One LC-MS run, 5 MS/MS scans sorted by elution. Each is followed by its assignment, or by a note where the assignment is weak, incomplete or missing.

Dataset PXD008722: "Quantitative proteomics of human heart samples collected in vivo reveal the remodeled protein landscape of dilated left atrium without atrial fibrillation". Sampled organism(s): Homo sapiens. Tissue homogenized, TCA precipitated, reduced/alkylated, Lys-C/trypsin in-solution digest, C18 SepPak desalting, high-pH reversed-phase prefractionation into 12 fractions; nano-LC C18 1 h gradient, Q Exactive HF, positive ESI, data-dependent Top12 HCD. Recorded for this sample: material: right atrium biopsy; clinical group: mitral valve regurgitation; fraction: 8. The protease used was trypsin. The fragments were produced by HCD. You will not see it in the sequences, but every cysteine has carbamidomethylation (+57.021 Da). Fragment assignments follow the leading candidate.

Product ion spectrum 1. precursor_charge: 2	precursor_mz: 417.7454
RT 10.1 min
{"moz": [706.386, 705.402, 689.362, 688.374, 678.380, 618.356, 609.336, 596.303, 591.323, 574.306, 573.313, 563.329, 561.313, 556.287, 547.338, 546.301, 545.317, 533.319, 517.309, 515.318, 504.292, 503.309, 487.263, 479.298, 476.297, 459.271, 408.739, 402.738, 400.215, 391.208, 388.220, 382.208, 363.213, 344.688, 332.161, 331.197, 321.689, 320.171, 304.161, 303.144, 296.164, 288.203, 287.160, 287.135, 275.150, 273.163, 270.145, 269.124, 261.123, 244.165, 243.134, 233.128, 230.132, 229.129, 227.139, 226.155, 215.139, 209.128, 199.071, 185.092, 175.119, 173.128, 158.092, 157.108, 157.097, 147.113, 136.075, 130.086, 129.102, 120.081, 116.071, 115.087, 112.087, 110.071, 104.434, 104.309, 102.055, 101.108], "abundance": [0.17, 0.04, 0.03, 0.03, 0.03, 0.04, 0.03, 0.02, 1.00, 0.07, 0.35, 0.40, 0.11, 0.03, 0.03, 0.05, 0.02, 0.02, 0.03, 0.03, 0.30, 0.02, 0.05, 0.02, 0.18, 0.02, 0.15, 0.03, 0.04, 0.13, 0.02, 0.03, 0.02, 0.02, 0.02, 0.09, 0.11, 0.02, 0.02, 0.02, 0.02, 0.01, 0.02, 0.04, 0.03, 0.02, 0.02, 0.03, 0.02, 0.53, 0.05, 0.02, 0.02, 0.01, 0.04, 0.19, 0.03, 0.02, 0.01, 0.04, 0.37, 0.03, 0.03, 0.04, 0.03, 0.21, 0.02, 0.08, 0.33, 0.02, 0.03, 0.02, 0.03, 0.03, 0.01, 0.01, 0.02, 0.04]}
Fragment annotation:
  147.113 y1 +K
  244.165 y2 +P
  331.197 y3 +S
  515.318 y5 +AL
  678.380 y6 +Y
  320.171 b2 +RY
  391.208 b3 +A
  504.292 b4 +L
  591.323 b5 +S
  296.164 b5^2
  688.374 b6 +P
  344.688 b6^2
  129.102 y1-18
  130.086 y1-17
  226.155 y2-18
  227.139 y2-17
  303.144 b2-17
  487.263 b4-17
  573.313 b5-18
  287.160 b5-18^2
  363.213 a3
  476.297 a4
  563.329 a5
  408.739 precursor-18^2
  157.097 int(SP-28)
  185.092 int(SP)
  101.108 imm K
  112.087 imm R-17
  136.075 imm Y
Interpretation: RYALSPK (99%)
Error: +0.4 ppm
Intensity explained: 69%
Bond coverage: 6 of 6

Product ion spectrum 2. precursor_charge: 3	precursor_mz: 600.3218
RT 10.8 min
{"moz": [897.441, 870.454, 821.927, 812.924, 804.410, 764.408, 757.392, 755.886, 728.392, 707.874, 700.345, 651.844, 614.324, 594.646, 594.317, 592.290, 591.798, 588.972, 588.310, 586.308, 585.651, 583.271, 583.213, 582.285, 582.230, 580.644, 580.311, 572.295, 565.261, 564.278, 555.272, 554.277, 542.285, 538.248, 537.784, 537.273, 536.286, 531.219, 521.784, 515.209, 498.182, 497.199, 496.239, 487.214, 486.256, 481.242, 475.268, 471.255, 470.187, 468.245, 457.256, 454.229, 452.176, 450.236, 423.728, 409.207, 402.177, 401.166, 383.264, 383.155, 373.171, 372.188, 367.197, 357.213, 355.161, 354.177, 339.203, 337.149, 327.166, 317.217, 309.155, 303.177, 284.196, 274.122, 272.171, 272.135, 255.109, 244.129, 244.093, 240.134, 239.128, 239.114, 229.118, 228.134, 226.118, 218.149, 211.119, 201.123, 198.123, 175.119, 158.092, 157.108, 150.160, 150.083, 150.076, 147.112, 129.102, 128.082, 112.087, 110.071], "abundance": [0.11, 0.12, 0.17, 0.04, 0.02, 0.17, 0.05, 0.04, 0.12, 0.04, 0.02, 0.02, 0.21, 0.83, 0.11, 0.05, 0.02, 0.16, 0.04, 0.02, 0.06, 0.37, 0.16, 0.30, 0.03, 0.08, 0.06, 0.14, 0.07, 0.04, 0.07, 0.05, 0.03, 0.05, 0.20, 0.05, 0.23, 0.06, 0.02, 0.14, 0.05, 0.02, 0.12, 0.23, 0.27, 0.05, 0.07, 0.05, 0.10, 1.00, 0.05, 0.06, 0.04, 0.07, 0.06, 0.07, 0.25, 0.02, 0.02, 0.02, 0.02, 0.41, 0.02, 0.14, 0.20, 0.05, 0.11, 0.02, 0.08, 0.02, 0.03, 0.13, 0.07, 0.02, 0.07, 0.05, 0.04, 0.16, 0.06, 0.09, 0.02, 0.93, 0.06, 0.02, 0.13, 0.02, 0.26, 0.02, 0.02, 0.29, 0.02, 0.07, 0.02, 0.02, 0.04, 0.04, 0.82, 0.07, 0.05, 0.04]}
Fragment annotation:
  175.119 y1 +R
  272.171 y2 +P
  757.392 y6
  457.256 y7^2 +R
  536.286 y9^2 +AS
  707.874 y12^2 +TLE
  821.927 y14^2 +DI
  272.135 b2 +RD
  728.392 b6
  521.784 b9^2 +ASR
  586.308 b10^2 +E
  700.345 b12^2 +NN
  812.924 b14^2 +KP
  157.108 y1-18
  158.092 y1-17
  591.798 y10-18^2
  592.290 y10-17^2
  255.109 b2-17
  755.886 b13-17^2
  804.410 b14-17^2
  594.317 precursor-18^3
  594.646 precursor-17^3
  112.087 imm R-17
Interpretation: RDITLEASRENNKPR (99%)
Error: -0.5 ppm
Intensity explained: 20%
Bond coverage: 10 of 14

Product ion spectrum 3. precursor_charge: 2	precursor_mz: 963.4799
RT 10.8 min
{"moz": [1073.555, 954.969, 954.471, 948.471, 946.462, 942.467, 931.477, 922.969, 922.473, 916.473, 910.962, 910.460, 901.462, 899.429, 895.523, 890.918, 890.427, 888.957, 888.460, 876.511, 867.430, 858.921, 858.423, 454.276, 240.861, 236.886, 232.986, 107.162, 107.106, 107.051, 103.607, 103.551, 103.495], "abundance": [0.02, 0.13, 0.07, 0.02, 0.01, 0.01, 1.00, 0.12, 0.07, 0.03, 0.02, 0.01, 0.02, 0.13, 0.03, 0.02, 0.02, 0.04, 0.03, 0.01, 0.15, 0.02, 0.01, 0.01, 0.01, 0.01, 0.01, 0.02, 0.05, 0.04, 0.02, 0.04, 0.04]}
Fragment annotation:
  454.276 y4
  895.523 y7 +RRE
  890.427 b15^2
  910.962 y15-18^2
  931.477 precursor-64^2
  954.471 precursor-18^2
  954.969 precursor-17^2
Interpretation: SPLAQM[+15.9949]EEERREHVAK (60%)

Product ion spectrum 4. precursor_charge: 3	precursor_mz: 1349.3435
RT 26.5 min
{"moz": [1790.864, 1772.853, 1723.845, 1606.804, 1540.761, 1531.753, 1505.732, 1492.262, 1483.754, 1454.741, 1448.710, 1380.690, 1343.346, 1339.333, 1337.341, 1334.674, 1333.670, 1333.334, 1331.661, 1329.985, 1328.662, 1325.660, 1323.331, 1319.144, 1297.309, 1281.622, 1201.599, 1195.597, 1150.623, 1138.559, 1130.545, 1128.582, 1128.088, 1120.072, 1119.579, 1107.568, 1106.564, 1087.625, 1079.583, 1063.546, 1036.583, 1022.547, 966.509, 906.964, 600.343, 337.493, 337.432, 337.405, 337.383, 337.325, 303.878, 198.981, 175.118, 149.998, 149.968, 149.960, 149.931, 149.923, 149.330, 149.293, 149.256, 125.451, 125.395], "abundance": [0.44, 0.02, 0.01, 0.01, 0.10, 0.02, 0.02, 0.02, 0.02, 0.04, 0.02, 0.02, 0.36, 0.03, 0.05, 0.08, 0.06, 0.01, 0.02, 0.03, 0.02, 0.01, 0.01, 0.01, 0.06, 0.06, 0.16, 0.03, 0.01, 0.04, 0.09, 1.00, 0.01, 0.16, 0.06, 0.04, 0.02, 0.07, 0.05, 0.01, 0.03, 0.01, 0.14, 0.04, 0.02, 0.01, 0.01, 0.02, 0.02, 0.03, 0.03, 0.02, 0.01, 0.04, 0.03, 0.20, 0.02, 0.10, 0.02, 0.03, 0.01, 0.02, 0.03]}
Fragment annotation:
  175.118 y1 +R
  966.509 y9
  1138.559 y11 +GD
  1380.690 y13 +IE
  1790.864 y17
  1448.710 y26^2
  1505.732 y27^2 +N
  1723.845 y31^2
  600.343 b5
  1036.583 b9
  1150.623 b10 +N
  1022.547 b17^2
  1128.582 b19^2 +PD
  1333.670 b23^2
  1454.741 b25^2 +IE
  1540.761 b27^2 +GD
  1772.853 y17-18
  1119.579 b19-18^2
  1120.072 b19-17^2
  1531.753 b27-18^2
  1343.346 precursor-18^3
Interpretation: VKTDRPLPENPYHSRPRPDPSPEIEGDLQPATHGSR (90%)
Error: -1.7 ppm
Intensity explained: 62%
Bond coverage: 9 of 35

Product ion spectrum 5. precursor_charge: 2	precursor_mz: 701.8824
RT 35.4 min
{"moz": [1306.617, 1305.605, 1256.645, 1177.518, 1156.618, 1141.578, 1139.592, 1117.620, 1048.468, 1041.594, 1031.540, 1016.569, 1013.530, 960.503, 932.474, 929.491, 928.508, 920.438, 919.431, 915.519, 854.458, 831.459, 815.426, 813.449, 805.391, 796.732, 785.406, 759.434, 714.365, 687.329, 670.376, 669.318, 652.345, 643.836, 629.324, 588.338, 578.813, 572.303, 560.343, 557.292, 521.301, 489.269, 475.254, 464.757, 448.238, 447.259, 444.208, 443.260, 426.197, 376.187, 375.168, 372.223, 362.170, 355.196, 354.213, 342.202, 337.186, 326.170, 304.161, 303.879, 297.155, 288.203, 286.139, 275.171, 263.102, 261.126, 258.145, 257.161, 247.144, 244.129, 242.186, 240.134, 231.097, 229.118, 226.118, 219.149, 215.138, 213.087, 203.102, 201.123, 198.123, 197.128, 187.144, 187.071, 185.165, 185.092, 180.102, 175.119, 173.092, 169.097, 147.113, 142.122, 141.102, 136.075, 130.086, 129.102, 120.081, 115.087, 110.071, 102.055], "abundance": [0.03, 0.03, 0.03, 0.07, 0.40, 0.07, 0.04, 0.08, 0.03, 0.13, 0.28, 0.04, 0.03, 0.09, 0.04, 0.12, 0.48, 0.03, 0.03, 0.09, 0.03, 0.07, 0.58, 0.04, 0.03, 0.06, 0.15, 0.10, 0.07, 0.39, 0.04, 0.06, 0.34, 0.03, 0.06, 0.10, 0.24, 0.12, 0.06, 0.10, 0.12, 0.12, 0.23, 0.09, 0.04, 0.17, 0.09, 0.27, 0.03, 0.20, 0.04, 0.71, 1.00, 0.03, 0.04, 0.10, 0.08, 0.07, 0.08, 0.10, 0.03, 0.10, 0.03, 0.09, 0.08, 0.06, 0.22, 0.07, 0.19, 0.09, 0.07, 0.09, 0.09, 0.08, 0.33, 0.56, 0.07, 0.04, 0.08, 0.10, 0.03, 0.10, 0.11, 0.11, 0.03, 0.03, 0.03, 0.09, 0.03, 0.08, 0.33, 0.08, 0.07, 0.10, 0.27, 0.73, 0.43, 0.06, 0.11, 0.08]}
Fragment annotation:
  147.113 y1 +K
  275.171 y2 +Q
  372.223 y3 +P
  443.260 y4 +A
  572.303 y5 +E
  687.329 y6 +D
  815.426 y7 +K
  928.508 y8 +L
  464.757 y8^2
  1041.594 y9 +L
  521.301 y9^2
  1156.618 y10 +D
  578.813 y10^2
  652.345 y11^2 +F
  247.144 b2 +VF
  362.170 b3 +D
  475.254 b4 +L
  588.338 b5 +L
  831.459 b7 +KD
  960.503 b8 +E
  1031.540 b9 +A
  1256.645 b11 +PQ
  129.102 y1-18
  130.086 y1-17
  257.161 y2-18
  258.145 y2-17
  354.213 y3-18
  355.196 y3-17
  669.318 y6-18
  1139.592 y10-17
  643.836 y11-17^2
  813.449 b7-18
  1013.530 b9-18
  219.149 a2
  447.259 a4
  560.343 a5
  141.102 int(AP-28)
  169.097 int(AP)
  198.123 int(PQ-28)
  201.123 int(DL-28)
  226.118 int(PQ)
  229.118 int(DL)
  242.186 int(LK)
  244.129 int(KD)
  263.102 int(FD)
  297.155 int(APQ)
  342.202 int(DLL)
  376.187 int(FDL)
  426.197 int(EAPQ)
  444.208 int(KDEA)
  489.269 int(FDLL)
  102.055 imm E
  120.081 imm F
Interpretation: VFDLLKDEAPQK (99%)
Error: -0.1 ppm
Intensity explained: 77%
Bond coverage: 11 of 11
Another precursor seems to contribute: ITEAPASEKEIVEVKEENIEDATEK (4+), giving b2 215.138, y4 448.238, y7 805.391, y8 919.431, y10 1177.518